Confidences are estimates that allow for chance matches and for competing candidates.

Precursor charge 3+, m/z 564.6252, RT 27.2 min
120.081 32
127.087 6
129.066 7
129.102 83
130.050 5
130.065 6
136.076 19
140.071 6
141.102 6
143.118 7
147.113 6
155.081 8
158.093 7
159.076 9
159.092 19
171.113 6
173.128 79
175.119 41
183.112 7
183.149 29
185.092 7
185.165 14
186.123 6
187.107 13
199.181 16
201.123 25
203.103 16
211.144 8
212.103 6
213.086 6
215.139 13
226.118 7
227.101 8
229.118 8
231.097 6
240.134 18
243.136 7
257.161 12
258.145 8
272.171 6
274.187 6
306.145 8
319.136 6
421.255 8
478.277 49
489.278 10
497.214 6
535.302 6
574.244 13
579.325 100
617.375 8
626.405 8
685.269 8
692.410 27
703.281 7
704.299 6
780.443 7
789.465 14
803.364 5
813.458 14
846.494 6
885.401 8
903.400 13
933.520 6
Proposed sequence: SIEKEGDSGPITGFVR
Reliability: high
Formula: C73H118N20O26; Error: +0.7 ppm; Bonds covered: 10 of 15; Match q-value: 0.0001; Protein match: Coatomer subunit beta (AA0117_g11783, A0A177D3Q4); Protein positions: 916-931
Assigned peaks: 579.33 [y5], 173.13 [a2], 478.28 [y4], 175.12 [y1], 120.08 [imm. F], 183.15 [int PI-28], 692.41 [y6], 201.12 [b2], 240.13 [int EK-18], 789.47 [y7], 903.40 [b9], 215.14 [int IT], 257.16 [y2-17], 159.08 [int TG], 306.15 [int TGF], 885.40 [b9-18], 155.08 [int GP], 258.15 [int EK], 211.14 [int PI], 421.26 [y3], 243.14 [int IE], 158.09 [y1-17], 183.11 [b2-18], 127.09 [int GP-28], 846.49 [y8], 274.19 [y2], 933.52 [y9]

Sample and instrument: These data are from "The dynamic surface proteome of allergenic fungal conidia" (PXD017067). Experimental condition: organism: Alternaria alternata; material: resting conidia. Digestion protease: trypsin. Source instrument: Q Exactive.